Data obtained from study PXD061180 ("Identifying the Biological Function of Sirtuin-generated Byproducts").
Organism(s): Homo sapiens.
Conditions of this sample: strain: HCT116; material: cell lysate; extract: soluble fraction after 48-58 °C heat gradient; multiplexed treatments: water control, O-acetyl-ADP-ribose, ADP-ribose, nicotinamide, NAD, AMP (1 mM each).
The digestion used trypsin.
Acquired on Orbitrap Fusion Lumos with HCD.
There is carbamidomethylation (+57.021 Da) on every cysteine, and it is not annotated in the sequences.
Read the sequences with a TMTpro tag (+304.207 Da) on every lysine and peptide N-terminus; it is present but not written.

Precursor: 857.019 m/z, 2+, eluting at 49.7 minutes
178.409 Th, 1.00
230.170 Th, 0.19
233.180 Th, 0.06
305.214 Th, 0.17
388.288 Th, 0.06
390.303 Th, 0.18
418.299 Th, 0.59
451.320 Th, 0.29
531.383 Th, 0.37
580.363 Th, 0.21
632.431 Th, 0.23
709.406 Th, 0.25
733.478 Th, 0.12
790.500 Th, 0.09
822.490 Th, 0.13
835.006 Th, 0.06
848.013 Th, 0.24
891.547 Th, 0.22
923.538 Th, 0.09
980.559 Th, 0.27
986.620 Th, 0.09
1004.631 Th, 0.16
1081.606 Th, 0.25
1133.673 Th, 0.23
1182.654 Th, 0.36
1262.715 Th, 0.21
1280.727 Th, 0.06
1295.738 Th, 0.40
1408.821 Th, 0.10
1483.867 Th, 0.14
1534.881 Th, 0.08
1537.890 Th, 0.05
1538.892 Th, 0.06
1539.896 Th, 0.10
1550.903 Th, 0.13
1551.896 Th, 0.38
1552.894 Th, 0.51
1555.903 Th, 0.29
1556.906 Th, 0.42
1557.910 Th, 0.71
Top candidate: LLTTGTIEEK (confident)
PTMs: only the fixed ones
Intensity explained: 54%
Backbone bonds with an ion: 9 of 9
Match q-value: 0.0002
Protein: DNA repair and recombination protein RAD54B (RAD54B, Q9Y620)
Taxon: Homo sapiens
Observed mass: 1712.023 Da
Fragment ions: 305.214 (cleaved tag), 390.303 (a1+), 418.299 (b1+), 451.320 (y1+), 531.383 (b2+), 580.363 (y2+), 632.431 (b3+), 709.406 (y3+), 733.478 (b4+), 790.500 (b5+), 822.490 (y4+), 848.013 (prec-H2O++), 891.547 (b6+), 923.538 (y5+), 980.559 (y6+), 986.620 (b7-H2O+), 1004.631 (b7+), 1081.606 (y7+), 1133.673 (b8+), 1182.654 (y8+), 1262.715 (b9+), 1295.738 (y9+)